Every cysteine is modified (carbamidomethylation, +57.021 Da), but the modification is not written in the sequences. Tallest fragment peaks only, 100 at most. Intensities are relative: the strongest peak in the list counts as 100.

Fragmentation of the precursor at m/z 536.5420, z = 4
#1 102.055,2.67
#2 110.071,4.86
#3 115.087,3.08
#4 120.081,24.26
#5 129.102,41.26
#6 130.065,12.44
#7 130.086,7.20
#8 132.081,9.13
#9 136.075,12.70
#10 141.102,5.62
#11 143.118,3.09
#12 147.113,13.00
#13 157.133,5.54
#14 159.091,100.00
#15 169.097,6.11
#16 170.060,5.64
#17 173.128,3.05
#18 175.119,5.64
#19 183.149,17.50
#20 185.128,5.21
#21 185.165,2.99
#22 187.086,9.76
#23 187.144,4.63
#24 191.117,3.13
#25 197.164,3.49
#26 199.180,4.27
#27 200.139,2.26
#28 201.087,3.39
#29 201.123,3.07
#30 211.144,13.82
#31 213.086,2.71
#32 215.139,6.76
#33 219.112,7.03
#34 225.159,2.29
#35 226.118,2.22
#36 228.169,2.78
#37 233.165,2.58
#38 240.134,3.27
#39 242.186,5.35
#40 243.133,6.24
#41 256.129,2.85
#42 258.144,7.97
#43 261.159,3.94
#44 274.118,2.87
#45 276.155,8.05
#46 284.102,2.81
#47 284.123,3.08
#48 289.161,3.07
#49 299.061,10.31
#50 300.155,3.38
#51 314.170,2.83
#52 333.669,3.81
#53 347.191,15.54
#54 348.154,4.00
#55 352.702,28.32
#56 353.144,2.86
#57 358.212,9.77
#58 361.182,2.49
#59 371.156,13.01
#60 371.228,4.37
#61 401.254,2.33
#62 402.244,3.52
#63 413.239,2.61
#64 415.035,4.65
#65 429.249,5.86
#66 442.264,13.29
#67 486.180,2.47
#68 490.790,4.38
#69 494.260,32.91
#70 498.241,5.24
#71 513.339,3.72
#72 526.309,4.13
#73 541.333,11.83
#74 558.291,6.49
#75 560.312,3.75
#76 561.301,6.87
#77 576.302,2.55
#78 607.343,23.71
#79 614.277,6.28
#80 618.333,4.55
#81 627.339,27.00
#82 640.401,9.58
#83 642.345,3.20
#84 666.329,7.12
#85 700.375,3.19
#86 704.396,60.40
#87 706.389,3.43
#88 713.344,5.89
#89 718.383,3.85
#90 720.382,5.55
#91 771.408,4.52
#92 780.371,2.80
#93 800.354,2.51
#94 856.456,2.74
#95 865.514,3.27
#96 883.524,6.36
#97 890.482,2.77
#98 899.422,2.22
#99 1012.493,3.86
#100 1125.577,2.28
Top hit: KLEAVVKDPASDWPLFAEK [0.99]
Modifications: none; Elemental formula: C100H155N23O29; Calculated mass: 2142.1361 Da; Intensity explained: 73%; Bonds covered: 15 of 18; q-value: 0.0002; Measured neutral mass: 2142.139 Da; Residues whose order the peaks leave open: K1-L2, K7-D8, S11-D12
Annotation: y1 (147.113) | y2 (276.155) | y3 (347.191) | y4 (494.260) | y5 (607.343) | y6 (704.396) | y6 2+ (352.702) | y7 (890.482) | b2 (242.186) | b3 (371.228) | b4 (442.264) | b5 (541.333) | b6 (640.401) | b8 (883.524) | b9 2+ (490.790) | b10 2+ (526.309) | b12 2+ (627.339) | b13 2+ (720.382) | y1-H2O (129.102) | y1-NH3 (130.086) | y2-H2O (258.144) | b2-NH3 (225.159) | b8-H2O (865.514) | b12-H2O 2+ (618.333) | a5 (513.339) | internal PA-CO (141.102) | internal PA (169.097) | internal PL-CO (183.149) | internal FA-CO (191.117) | internal EA (201.087) | internal PL (211.144) | internal DP (213.086) | internal LE-CO (215.139) | internal FA (219.112) | internal VK (228.169) | internal LF-CO (233.165) | internal LE (243.133) | internal PAS (256.129) | internal LF (261.159) | internal DPA (284.123) | internal EAV (300.155) | internal LEA (314.170) | internal FAE (348.154) | internal PLF (358.212) | internal DPAS (371.156) | internal LEAV (413.239) | internal PLFA (429.249) | internal PLFAE (558.291) | imm E (102.055) | imm F (120.081) | imm W (159.091)

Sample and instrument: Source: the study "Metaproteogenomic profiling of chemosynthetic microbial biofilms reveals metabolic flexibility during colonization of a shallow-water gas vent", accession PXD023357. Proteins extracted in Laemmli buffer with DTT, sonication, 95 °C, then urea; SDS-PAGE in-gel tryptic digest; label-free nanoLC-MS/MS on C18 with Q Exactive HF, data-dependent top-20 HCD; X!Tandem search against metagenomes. Sample conditions: organism: microbial mat metagenome (Epsilon- and Gammaproteobacteria); material: filamentous microbial biofilm; setting: shallow-water marine gas vent, about 3 m depth; extract: total protein, Laemmli buffer and urea, in-gel trypsin digest; method: label-free nanoLC-MS/MS, C18, Q Exactive HF, data-dependent acquisition. The peptides result from digestion with trypsin.